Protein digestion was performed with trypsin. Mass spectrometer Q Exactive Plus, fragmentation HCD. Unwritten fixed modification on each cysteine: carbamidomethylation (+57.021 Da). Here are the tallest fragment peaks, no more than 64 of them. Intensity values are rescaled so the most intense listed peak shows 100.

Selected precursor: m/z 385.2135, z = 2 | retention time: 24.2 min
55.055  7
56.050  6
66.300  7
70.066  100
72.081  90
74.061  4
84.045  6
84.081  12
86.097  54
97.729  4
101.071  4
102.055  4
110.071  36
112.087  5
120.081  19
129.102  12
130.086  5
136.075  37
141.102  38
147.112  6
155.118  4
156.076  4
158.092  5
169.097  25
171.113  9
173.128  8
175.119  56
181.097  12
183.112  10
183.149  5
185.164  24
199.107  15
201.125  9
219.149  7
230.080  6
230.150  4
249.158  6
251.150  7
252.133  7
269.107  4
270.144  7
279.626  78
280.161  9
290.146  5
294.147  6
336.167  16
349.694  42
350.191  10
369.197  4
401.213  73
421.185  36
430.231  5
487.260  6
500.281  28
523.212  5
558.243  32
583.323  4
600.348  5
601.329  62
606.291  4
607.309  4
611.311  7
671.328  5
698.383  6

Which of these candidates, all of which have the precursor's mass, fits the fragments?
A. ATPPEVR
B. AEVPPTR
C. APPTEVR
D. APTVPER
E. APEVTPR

APTVPER, listed as D.

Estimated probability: 99%
Peak assignments:
  175.119 y(1)
  401.213 y(3)
  500.281 y(4)
  601.329 y(5)
  698.383 y(6)
  349.694 y(6) 2+
  169.097 b(2)
  270.144 b(3)
  158.092 y(1)-NH3
  583.323 y(5)-H2O
  252.133 b(3)-H2O
  141.102 a(2)
  171.113 internal PT-CO
  181.097 internal PT-H2O
  199.107 internal PT
  70.066 immonium P
  72.081 immonium V
  74.061 immonium T
  84.045 immonium E-H2O
  102.055 immonium E
  112.087 immonium R-NH3